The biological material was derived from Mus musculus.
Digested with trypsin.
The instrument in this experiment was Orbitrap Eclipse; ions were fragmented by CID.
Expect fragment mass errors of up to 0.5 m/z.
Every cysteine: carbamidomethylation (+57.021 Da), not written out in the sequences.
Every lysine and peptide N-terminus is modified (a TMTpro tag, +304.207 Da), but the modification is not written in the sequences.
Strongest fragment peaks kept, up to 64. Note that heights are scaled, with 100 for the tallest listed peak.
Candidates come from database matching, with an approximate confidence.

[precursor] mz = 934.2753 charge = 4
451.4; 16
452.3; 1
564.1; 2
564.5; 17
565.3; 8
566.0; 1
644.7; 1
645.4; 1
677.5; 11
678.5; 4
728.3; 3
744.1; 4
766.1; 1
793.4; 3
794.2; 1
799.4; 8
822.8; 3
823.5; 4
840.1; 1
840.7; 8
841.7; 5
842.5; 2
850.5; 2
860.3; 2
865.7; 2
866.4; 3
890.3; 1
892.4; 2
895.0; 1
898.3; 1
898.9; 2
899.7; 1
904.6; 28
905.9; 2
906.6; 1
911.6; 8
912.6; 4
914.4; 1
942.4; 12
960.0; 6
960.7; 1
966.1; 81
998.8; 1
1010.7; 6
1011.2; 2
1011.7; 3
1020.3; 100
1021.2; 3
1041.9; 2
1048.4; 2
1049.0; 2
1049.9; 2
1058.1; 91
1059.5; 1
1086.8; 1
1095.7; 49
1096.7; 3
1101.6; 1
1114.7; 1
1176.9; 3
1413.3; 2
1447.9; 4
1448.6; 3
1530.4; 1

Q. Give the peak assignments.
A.
y1 451.4
y2 564.5
y3 677.5
y4 840.7
y5 911.6
b21^3 904.6
b23^2 1447.9
b24^3 1020.3
b26^3 1095.7
y1 13C 452.3
y3 13C 678.5
y4 13C 841.7
y5 13C 912.6

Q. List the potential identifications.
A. YSADKDVVVLTSGHTGGVAEDIAYILK (secure, 99%)

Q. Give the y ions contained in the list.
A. y1, y2, y3, y4 and y5.

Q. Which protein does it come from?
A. Retinol-binding protein 3 (Rbp3, P49194), residues 221 to 247; the same sequence is also encoded elsewhere (other genes: 1).

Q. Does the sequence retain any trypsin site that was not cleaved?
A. The number of missed sites is 1: after K5.